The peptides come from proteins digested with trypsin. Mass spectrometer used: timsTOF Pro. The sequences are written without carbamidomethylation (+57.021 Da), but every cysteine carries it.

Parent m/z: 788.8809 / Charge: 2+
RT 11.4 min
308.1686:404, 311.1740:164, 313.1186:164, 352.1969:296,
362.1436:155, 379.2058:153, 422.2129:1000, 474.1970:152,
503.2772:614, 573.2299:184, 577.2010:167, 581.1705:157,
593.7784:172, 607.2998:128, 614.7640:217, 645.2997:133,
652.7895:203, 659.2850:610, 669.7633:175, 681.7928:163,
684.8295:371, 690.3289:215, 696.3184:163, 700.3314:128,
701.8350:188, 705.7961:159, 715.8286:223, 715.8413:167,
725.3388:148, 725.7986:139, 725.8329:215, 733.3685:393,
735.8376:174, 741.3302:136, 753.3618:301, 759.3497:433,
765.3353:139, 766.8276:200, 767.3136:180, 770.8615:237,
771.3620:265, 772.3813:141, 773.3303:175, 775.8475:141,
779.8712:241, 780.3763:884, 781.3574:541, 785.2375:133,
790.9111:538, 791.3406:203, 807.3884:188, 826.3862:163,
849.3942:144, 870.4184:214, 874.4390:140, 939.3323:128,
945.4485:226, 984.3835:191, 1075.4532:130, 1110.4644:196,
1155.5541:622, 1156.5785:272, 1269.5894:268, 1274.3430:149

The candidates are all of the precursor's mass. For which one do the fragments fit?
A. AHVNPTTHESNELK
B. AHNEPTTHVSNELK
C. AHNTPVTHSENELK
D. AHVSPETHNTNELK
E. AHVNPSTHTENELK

Pick E, AHVNPSTHTENELK. How many b and y ions does each candidate match? 9 for A, 5 for B, 6 for C, 7 for D and 12 for E.

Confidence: 99%
Fragment matches: b3 at 308.1686, b4 at 422.2129, y4 at 503.2772, b12++ at 659.2850, y12++ at 684.8295, b7-NH3 at 690.3289, b13++ at 715.8413, y6 at 733.3685, y13++ at 753.3618, p-H2O++ at 779.8712, p-NH3++ at 780.3763, b8-H2O at 826.3862, y7 at 870.4184, b9 at 945.4485, y10 at 1155.5541, y11 at 1269.5894